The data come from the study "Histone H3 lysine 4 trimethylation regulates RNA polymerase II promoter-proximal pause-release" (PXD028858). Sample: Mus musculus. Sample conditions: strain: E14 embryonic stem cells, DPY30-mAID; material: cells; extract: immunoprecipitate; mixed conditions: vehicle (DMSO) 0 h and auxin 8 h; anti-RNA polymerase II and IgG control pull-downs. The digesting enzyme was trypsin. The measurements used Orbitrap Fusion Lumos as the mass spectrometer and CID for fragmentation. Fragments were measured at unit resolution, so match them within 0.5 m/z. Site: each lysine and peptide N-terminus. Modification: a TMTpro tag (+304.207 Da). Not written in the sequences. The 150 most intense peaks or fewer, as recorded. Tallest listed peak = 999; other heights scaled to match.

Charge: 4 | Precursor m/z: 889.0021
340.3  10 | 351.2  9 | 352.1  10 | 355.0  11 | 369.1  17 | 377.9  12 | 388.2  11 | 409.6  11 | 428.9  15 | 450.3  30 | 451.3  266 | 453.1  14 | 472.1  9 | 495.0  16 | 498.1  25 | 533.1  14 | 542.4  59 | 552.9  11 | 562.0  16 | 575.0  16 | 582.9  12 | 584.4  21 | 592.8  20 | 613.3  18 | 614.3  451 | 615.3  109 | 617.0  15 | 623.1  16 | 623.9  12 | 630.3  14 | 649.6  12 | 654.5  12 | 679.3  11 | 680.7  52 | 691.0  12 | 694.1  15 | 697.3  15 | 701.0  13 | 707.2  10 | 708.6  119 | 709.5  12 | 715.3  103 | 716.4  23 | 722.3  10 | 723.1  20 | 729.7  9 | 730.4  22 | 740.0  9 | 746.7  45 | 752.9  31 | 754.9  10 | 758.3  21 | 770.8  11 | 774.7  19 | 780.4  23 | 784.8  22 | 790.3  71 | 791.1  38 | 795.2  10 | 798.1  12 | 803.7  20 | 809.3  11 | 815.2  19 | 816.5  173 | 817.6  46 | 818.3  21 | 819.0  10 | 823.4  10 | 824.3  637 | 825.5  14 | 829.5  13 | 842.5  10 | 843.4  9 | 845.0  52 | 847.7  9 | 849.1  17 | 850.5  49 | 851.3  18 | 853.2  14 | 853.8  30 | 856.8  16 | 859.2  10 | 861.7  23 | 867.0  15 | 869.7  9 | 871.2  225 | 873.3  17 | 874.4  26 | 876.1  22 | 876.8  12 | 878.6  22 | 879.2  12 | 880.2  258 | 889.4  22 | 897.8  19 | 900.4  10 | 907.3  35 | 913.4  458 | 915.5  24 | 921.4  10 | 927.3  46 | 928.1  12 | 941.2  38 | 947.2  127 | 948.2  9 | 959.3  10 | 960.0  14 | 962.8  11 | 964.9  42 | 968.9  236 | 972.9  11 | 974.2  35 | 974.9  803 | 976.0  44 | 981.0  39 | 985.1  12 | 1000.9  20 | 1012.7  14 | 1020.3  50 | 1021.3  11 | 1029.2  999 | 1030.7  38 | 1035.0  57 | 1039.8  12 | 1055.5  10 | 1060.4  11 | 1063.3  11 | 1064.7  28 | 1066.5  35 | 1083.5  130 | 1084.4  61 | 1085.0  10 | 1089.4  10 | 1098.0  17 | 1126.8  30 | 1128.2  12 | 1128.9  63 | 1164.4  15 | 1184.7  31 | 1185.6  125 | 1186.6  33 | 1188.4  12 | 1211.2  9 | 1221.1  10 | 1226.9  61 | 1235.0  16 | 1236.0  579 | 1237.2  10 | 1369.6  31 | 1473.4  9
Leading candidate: TFTVTEKPEVIDASELTPAVTTYK
ID confidence: 0.99
Calculated monoisotopic mass: 3551.9796 Da; Precursor error: -0.1 ppm; Cleavages seen: 10 of 23; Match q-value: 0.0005; Protein match: Immunoglobulin G-binding protein G (spg, P06654); Position in protein: 277-300; Measured neutral mass: 3551.979 Da; Residues the ladder does not order: T1-K7, P8-V10, D12-L16, P18-A19
Ion assignments: b17++ (1236.0), y2 (614.3), y1 (451.3), b10++ (871.2), y4 (816.5), y7 (1083.5), b16++ (1185.6), b7++ (708.6), y2 isotope (615.3), y3 (715.3), y7 isotope (1084.4), y7++ (542.4), y13++ (850.5), y4 isotope (817.6), y8 (1184.7), y5 (915.5), y3 isotope (716.4)